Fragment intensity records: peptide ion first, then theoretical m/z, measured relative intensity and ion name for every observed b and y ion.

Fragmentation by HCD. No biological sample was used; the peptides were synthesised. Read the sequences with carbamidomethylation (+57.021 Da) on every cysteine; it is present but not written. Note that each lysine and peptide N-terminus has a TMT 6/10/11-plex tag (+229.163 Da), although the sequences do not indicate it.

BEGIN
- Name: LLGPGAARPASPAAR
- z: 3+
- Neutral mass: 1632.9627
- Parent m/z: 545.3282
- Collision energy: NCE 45
|mass|Relative %|Annotation|
|---:|---:|---:|
|1178.639|1|y13|
|809.508|9|b7|
|738.471|22|b6|
|730.433|3|b14(2+)|
|694.914|6|b13(2+)|
|669.368|100|y7|
|667.434|44|b5|
|659.396|2|b12(2+)|
|646.365|12|y14(2+)|
|610.869|22|b11(2+)|
|610.413|1|b4|
|589.823|11|y13(2+)|
|572.315|18|y6|
|567.353|6|b10(2+)|
|561.312|6|y12(2+)|
|513.360|60|b3|
|501.278|17|y5|
|456.338|33|b2|
|414.246|21|y4|
|413.238|1|y8(2+)|
|343.254|57|b1|
|335.188|3|y7(2+)|
|317.193|4|y3|
|246.156|6|y2|
|207.627|1|y4(2+)|
|175.119|86|y1|
END

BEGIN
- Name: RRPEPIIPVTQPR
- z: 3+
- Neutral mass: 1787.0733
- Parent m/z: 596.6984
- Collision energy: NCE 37
|mass|Relative %|Annotation|
|---:|---:|---:|
|1246.715|10|y11|
|1091.689|3|b7|
|1020.620|57|y9|
|978.605|3|b6|
|923.567|3|y8|
|810.483|18|y7|
|768.468|5|b4|
|758.962|19|b11(2+)|
|701.912|6|y12(2+)|
|697.399|100|y6|
|694.932|9|b10(2+)|
|644.409|11|b9(2+)|
|600.346|9|y5|
|594.874|5|b8(2+)|
|546.348|32|b7(2+)|
|542.372|5|b2|
|501.278|16|y4|
|489.806|26|b6(2+)|
|433.264|7|b5(2+)|
|400.230|2|y3|
|386.271|3|b1|
|384.738|78|b4(2+)|
|349.203|13|y6(2+)|
|320.216|6|b3(2+)|
|272.172|11|y2|
|271.690|13|b2(2+)|
|175.119|26|y1|
END

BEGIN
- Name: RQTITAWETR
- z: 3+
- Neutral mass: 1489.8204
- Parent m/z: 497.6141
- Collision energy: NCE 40
|mass|Relative %|Annotation|
|---:|---:|---:|
|1105.564|4|y9|
|1086.626|3|b7|
|977.505|6|y8|
|900.546|19|b6|
|876.457|8|y7|
|829.509|8|b5|
|763.373|43|y6|
|728.462|3|b4|
|662.326|32|y5|
|658.862|3|b9(2+)|
|615.378|5|b3|
|608.338|12|b8(2+)|
|591.289|30|y4|
|543.817|12|b7(2+)|
|450.777|28|b6(2+)|
|415.258|28|b5(2+)|
|405.209|17|y3|
|386.271|14|b1|
|364.734|6|b4(2+)|
|308.192|17|b3(2+)|
|296.148|1|y4(2+)|
|276.167|100|y2|
|257.669|6|b2(2+)|
|193.639|14|b1(2+)|
|175.119|53|y1|
END

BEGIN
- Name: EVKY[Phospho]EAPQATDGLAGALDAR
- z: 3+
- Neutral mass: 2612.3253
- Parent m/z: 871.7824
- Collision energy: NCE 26
|mass|Relative %|Annotation|
|---:|---:|---:|
|1426.729|11|y15|
|1355.701|26|b7|
|1258.639|27|y13|
|1184.596|69|b18(2+)|
|1130.580|18|y12|
|1128.067|8|y19(2+)|
|1078.533|8|y18(2+)|
|1070.540|14|b16(2+)|
|1059.543|22|y11|
|1035.021|7|b15(2+)|
|1006.511|27|b14(2+)|
|970.992|25|b13(2+)|
|958.495|15|y10|
|914.450|16|b12(2+)|
|885.939|95|b11(2+)|
|843.468|55|y9|
|828.426|14|b10(2+)|
|777.902|46|b9(2+)|
|742.384|46|b8(2+)|
|678.349|59|y14(2+)|
|673.363|24|y7|
|629.828|100|b6(2+)|
|602.326|11|y6|
|594.309|38|b5(2+)|
|529.788|8|b4(2+)|
|458.281|5|b2|
|359.213|11|b1|
|246.156|96|y2|
|175.119|12|y1|
END

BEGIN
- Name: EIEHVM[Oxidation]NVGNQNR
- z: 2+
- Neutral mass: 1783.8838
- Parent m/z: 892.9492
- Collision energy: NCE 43
|mass|Relative %|Annotation|
|---:|---:|---:|
|984.502|5|b6|
|837.467|16|b5|
|801.396|15|y7|
|738.398|59|b4|
|687.353|10|y6|
|601.339|88|b3|
|588.285|16|y5|
|549.776|2|b7(2+)|
|531.263|5|y4|
|492.755|3|b6(2+)|
|472.297|44|b2|
|417.220|5|y3|
|401.202|3|y7(2+)|
|359.213|100|b1|
|289.162|6|y2|
|175.119|26|y1|
END

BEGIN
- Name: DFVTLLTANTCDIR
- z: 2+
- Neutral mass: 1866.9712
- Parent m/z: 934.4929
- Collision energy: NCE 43
|mass|Relative %|Annotation|
|---:|---:|---:|
|1523.789|2|y13|
|1277.652|3|y11|
|1176.604|2|y10|
|1063.520|3|y9|
|1019.597|1|b7|
|950.436|3|y8|
|918.550|6|b6|
|849.388|3|y7|
|805.466|13|b5|
|778.351|1|y6|
|692.382|24|b4|
|591.334|22|b3|
|563.261|1|y4|
|492.266|35|b2|
|403.230|3|y3|
|345.197|64|b1|
|288.203|100|y2|
|175.119|36|y1|
END

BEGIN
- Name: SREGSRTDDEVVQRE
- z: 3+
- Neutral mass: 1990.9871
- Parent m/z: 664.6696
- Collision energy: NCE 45
|mass|Relative %|Annotation|
|---:|---:|---:|
|989.453|16|y8|
|874.427|43|y7|
|844.924|19|b13(2+)|
|759.400|74|y6|
|746.399|11|b5|
|731.360|25|b11(2+)|
|681.826|56|b10(2+)|
|630.357|78|y5|
|617.305|100|b9(2+)|
|559.791|54|b8(2+)|
|531.289|33|y4|
|502.278|9|b7(2+)|
|432.220|28|y3|
|317.202|10|b1|
|304.162|10|y2|
|148.060|15|y1|
END

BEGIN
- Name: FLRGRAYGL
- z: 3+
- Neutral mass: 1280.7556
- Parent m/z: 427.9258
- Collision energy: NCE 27
|mass|Relative %|Annotation|
|---:|---:|---:|
|636.346|38|y6|
|575.838|8|b8(2+)|
|547.327|8|b7(2+)|
|490.323|17|b2|
|465.795|4|b6(2+)|
|453.269|4|y8(2+)|
|430.277|8|b5(2+)|
|396.727|8|y7(2+)|
|377.239|33|b1|
|352.187|8|y3|
|323.716|50|b3(2+)|
|189.123|100|y2|
|132.102|92|y1|
END

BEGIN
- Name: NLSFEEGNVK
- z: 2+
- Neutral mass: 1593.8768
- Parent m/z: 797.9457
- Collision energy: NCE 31
|mass|Relative %|Annotation|
|---:|---:|---:|
|1251.678|40|y9|
|1219.616|47|b9|
|1138.594|100|y8|
|1120.547|45|b8|
|1051.562|47|y7|
|1006.504|15|b7|
|949.483|60|b6|
|904.494|47|y6|
|820.440|69|b5|
|775.451|75|y5|
|691.398|35|b4|
|646.409|82|y4|
|589.387|15|y3|
|544.329|58|b3|
|475.344|31|y2|
|457.297|87|b2|
|376.276|97|y1|
|344.213|79|b1|
END